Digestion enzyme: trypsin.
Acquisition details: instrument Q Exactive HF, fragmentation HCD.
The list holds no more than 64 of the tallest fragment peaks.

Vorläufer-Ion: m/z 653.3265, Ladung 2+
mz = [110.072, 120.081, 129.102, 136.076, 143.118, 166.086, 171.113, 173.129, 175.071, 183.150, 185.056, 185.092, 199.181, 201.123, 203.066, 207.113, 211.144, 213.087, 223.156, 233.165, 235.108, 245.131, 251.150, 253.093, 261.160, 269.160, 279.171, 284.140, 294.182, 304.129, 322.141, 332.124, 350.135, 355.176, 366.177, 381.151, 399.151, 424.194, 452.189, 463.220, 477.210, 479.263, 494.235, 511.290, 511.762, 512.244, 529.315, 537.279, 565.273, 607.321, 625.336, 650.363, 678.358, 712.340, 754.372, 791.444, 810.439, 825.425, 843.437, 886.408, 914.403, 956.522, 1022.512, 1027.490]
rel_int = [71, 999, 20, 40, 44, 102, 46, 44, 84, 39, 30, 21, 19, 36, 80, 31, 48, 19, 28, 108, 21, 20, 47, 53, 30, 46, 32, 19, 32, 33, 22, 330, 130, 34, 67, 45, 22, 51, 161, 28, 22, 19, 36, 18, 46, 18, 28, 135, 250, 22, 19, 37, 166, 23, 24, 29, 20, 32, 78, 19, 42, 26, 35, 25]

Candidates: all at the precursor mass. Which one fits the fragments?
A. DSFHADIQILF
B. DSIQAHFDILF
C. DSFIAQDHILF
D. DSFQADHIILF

DSFIAQDHILF, candidate C. Matching b and y ions: 7 for A, 5 for B, 10 for C and 7 for D.

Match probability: 0.99
Peaks accounted for:
110.072 → imm(H)
120.081 → imm(F)
166.086 → y_1
175.071 → a_2
185.056 → b_2-H2O
203.066 → b_2
207.113 → internal SF-CO
223.156 → internal HI-CO
235.108 → internal SF
251.150 → internal HI
253.093 → internal DH
261.160 → y_2-H2O
279.171 → y_2
322.141 → a_3
332.124 → b_3-H2O
350.135 → b_3
366.177 → internal DHI
381.151 → internal QDH
452.189 → internal AQDH
463.220 → b_4
479.263 → internal DHIL
494.235 → internal QDHI
529.315 → y_4
825.425 → y_7-H2O
843.437 → y_7
886.408 → a_8
914.403 → b_8
956.522 → y_8
1027.490 → b_9